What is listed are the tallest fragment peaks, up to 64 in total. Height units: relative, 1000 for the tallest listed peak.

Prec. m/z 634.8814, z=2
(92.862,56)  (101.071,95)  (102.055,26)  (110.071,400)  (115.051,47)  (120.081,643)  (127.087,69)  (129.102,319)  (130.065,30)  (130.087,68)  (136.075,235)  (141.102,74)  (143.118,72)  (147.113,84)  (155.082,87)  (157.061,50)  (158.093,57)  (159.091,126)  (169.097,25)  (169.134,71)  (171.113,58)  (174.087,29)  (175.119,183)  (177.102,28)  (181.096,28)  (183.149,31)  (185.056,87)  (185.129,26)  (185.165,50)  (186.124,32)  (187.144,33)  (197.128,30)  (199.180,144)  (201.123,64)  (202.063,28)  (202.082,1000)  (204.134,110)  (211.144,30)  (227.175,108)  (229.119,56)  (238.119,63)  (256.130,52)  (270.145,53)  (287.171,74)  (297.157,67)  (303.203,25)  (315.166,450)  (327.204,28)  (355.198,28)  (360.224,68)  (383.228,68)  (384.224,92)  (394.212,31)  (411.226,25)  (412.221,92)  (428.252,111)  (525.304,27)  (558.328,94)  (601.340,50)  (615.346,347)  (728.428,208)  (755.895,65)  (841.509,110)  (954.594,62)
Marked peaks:
- GP-CO internal, 127.087
- y1-H2O, 129.102
- y1-NH3, 130.087
- IG-CO internal, 143.118
- y1, 147.113
- GP internal, 155.082
- IG internal, 171.113
- a2, 174.087
- b2-NH3, 185.056
- y2-H2O, 186.124
- IL-CO internal, 199.180
- b2, 202.082
- y2, 204.134
- IL internal, 227.175
- GPT-H2O internal, 238.119
- GPT internal, 256.130
- a3, 287.171
- b3-H2O, 297.157
- y3, 303.203
- b3, 315.166
- PTGV internal, 355.198
- y4, 360.224
- b4-NH3, 411.226
- PTGVG internal, 412.221
- b4, 428.252
- y6, 558.328
- y7, 615.346
- y8, 728.428
- y9, 841.509
- y10, 954.594
Leading candidate: SNILLIGPTGVGK
Conf.: confident
Molecular formula: C57H101N15O17
Theoretical neutral mass: 1267.7500 Da
Error: -1.4 ppm
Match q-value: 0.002
Neutral mass: 1267.748 Da

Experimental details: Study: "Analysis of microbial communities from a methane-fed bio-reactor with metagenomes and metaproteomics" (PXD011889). Microbial communities from a methane-fed bioreactor using selenate as the electron acceptor were studied to link community members to methane oxidation and selenate reduction. Metagenomes from biological replicates served as the protein database for metaproteomic detection of expressed proteins. Conditions of this sample: organism: bioreactor microbial community (Methylocystis, Pseudoxanthomonas, Meiothermus); treatment: methane with selenate as electron acceptor. The protease here was trypsin. Fragmentation was carried out by HCD, with Q Exactive Plus as the instrument.